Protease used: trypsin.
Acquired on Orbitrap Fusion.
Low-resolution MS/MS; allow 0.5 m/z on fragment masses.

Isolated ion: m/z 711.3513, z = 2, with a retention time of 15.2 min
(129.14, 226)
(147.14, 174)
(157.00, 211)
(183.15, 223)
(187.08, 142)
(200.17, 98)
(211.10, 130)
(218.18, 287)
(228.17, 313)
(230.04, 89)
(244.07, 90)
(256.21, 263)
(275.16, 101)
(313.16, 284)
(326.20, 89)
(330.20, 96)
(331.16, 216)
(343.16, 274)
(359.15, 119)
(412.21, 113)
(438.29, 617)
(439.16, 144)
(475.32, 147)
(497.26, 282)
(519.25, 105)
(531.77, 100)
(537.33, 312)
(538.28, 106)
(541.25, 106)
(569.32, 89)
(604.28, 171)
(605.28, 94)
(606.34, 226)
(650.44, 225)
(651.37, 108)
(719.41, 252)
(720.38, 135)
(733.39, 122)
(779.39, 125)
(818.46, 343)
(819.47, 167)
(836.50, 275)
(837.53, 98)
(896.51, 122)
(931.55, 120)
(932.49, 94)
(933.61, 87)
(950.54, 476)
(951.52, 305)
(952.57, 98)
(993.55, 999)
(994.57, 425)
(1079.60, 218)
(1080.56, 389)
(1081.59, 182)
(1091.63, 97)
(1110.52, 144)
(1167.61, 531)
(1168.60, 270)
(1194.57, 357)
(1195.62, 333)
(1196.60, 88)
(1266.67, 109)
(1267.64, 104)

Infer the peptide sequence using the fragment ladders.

The 2+ precursor at m/z 711.3513 corresponds to a neutral mass of 1420.688 Da.

The y ions, taken from the C-terminus, build up from water plus a proton (19.018):
y1 147.14: +128.12 = K/Q
y2 218.18: +71.04 = A
y4 438.29: +220.11 = tentatively G + Y, order unknown
y5 537.33: +99.04 = V
y6 650.44: +113.11 = L/I
y7 779.39: +128.95 = E
y8 836.50: +57.11 = G
y9 950.54: +114.04 = N
y10 1079.60: +129.06 = E
y11 1194.57: +114.97 = D
From the last y ion to the intact peptide (MH+): 227.13 = tentatively A + R, or K/Q + V, or L/I + N, order unknown

We read the b series from the N-terminus, starting from a proton (1.007):
b2 228.17: +227.16 = tentatively A + R, or K/Q + V, or L/I + N, order unknown
b3 343.16: +114.99 = D

Partial sequence: (227.16 Da)DENGELV(220.11 Da)A(K/Q). I and L are not distinguished.

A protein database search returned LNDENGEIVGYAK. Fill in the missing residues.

227.16 Da is LN, whose residues add up to 227.127.
220.11 Da is GY, whose residues add up to 220.085.
Whole peptide: calculated 1420.683 Da, measured 1420.688.

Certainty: 99%
Peaks accounted for:
ion	m/z
y1	147.14
y2	218.18
y4	438.29
y5	537.33
y6	650.44
y7	779.39
y8	836.50
y9	950.54
y10	1079.60
y11	1194.57
b2	228.17
b3	343.16
y1-H2O	129.14
y5-H2O	519.25
b2-NH3	211.10
b3-NH3	326.20
b5-NH3	569.32
a2 or y2-H2O	200.17
y4 M+1	439.16
y5 M+1	538.28
y6 M+1	651.37
y8 M+1	837.53
y9 M+1	951.52
y11 M+1	1195.62